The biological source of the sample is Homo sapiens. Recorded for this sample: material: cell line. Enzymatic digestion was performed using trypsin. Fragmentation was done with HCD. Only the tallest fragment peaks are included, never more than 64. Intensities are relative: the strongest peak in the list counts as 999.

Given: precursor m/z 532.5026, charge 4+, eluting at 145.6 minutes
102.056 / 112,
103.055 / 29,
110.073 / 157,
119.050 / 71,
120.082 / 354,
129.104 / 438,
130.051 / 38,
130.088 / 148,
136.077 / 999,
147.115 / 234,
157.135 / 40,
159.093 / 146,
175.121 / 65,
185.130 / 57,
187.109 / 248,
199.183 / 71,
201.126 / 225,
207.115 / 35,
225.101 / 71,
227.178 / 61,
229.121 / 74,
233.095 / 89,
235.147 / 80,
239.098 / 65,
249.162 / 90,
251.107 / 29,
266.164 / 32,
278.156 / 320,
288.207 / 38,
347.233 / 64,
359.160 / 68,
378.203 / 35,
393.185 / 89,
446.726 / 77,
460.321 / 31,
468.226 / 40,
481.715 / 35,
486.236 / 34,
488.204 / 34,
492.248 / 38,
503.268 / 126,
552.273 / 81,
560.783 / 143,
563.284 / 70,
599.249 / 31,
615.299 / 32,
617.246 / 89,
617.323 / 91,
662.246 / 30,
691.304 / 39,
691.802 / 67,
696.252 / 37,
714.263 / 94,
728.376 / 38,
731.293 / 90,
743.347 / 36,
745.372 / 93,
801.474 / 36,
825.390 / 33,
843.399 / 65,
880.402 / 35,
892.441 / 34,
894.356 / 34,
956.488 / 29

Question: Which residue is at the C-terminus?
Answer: The residue is lysine (K).

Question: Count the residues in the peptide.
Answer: 17 residues in total.

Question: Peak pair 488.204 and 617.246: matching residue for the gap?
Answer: The distance between the peaks is 129.042, which fits the residue mass of glutamate (E), 129.043.

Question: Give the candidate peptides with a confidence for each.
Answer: KDDEENYLDLFSHKN[+0.9840]MK, 0.99

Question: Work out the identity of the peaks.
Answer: 102.056 -> imm(E), 110.073 -> imm(H), 120.082 -> imm(F), 129.104 -> y1-H2O, 130.088 -> y1-NH3, 136.077 -> imm(Y), 147.115 -> y1, 201.126 -> internal LD-CO, 225.101 -> internal SH, 229.121 -> internal LD, 266.164 -> internal HK, 278.156 -> y2, 359.160 -> b3, 393.185 -> y3, 446.726 -> y7++, 468.226 -> internal SHKN[+0.9840], 488.204 -> b4, 503.268 -> y8++, 552.273 -> y9-NH3++, 560.783 -> y9++, 617.246 -> b5, 617.323 -> y10++, 714.263 -> b6-NH3, 731.293 -> b6, 745.372 -> y6, 892.441 -> y7, 894.356 -> b7

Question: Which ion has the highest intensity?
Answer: The peak at m/z 136.077 belongs to imm(Y), i.e. the immonium ion of tyrosine.

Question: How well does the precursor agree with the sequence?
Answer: Error in ppm: +8.8 (calculated m/z 532.4979).

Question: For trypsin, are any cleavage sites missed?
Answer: Uncut after K1 and K14; total 2.